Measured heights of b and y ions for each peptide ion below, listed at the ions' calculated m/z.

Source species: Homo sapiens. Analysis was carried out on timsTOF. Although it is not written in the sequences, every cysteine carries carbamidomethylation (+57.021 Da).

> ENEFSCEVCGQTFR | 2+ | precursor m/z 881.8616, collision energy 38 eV
1441.54 [30] <b12>
1390.59 [32] <y11>
1340.49 [28] <b11>
1243.52 [63] <y10>
1156.49 [90] <y9>
996.46 [53] <y8>
995.38 [50] <b8>
896.31 [75] <b7>
867.41 [81] <y7>
768.35 [94] <y6>
767.27 [62] <b6>
608.32 [66] <y5>
607.24 [38] <b5>
551.29 [84] <y4>
520.20 [40] <b4>
423.24 [57] <y3>
373.14 [100] <b3>
322.19 [72] <y2>

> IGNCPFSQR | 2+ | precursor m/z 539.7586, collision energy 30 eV
965.43 [39] <y8>
908.40 [10] <y7>
904.40 [1] <b8>
794.36 [22] <y6>
776.34 [1] <b7>
689.31 [1] <b6>
634.33 [100] <y5>
542.24 [1] <b5>
537.28 [12] <y4>
445.19 [10] <b4>
390.21 [12] <y3>
303.18 [5] <y2>
285.16 [7] <b3>

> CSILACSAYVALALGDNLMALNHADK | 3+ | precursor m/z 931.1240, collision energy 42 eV
1666.86 [20] <y16>
1316.17 [61] <y25^2+>
1298.62 [26] <y12>
1272.65 [52] <y24^2+>
1216.11 [49] <y23^2+>
1196.54 [53] <b11>
1159.57 [88] <y22^2+>
1124.05 [40] <y21^2+>
1012.52 [20] <y9>
899.44 [26] <y8>
863.38 [26] <b8>
768.40 [96] <y7>
697.36 [37] <y6>
584.28 [39] <y5>
545.28 [40] <b5>
474.24 [21] <b4>
361.15 [100] <b3>

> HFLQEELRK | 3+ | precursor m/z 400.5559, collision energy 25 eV
802.44 [45] <y6>
784.36 [53] <b6>
674.38 [39] <y5>
655.32 [31] <b5>
545.34 [83] <y4>
531.80 [57] <y8^2+>
527.28 [32] <b8^2+>
526.28 [62] <b4>
458.27 [32] <y7^2+>
416.30 [100] <y3>
398.22 [16] <b3>
337.70 [76] <y5^2+>
303.21 [37] <y2>
285.13 [63] <b2>

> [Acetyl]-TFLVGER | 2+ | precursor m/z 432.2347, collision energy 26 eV
720.40 [8] <y6>
573.34 [100] <y5>
503.29 [15] <b4>
460.25 [27] <y4>
404.22 [13] <b3>
361.18 [22] <y3>
291.13 [24] <b2>

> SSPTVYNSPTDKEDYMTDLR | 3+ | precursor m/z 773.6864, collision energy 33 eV
1285.57 [14] <y10>
1149.51 [23] <b11>
1072.99 [30] <y18^2+>
1072.97 [40] <b19^2+>
1042.45 [14] <y8>
1034.48 [24] <b10>
1024.47 [29] <y17^2+>
1016.43 [42] <b18^2+>
973.94 [46] <y16^2+>
924.41 [59] <y15^2+>
913.41 [14] <y7>
842.88 [60] <y14^2+>
842.87 [53] <b15^2+>
836.38 [11] <b8>
798.38 [20] <y6>
785.86 [32] <y13^2+>
761.34 [47] <b14^2+>
749.35 [14] <b7>
742.34 [60] <y12^2+>
643.29 [72] <y10^2+>
635.32 [18] <y5>
635.30 [20] <b6>
585.78 [46] <y9^2+>
504.28 [63] <y4>
472.24 [67] <b5>
373.17 [100] <b4>
288.20 [41] <y2>

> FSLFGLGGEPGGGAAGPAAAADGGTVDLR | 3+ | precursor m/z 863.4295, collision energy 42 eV
1375.66 [31] <b16>
1341.68 [25] <y15>
1318.64 [12] <b15>
1270.64 [18] <y14>
1247.61 [27] <b14>
1213.62 [18] <y13>
1177.59 [17] <y27^2+>
1176.57 [16] <b13>
1116.56 [29] <y12>
1062.53 [13] <b11>
1047.51 [24] <y25^2+>
1045.53 [22] <y11>
974.49 [31] <y10>
962.46 [23] <y23^2+>
933.95 [33] <y22^2+>
908.45 [48] <b9>
905.44 [35] <y21^2+>
903.45 [78] <y9>
840.92 [61] <y20^2+>
832.42 [47] <y8>
779.41 [19] <b8>
722.39 [22] <b7>
717.39 [51] <y7>
706.86 [68] <y16^2+>
671.34 [17] <y15^2+>
665.37 [18] <b6>
660.37 [21] <y6>
635.82 [51] <y14^2+>
607.31 [100] <y13^2+>
603.35 [46] <y5>
558.79 [15] <y12^2+>
502.30 [21] <y4>
495.26 [21] <b4>
487.75 [29] <y10^2+>
403.23 [28] <y3>
302.18 [30] <y5^2+>
288.20 [16] <y2>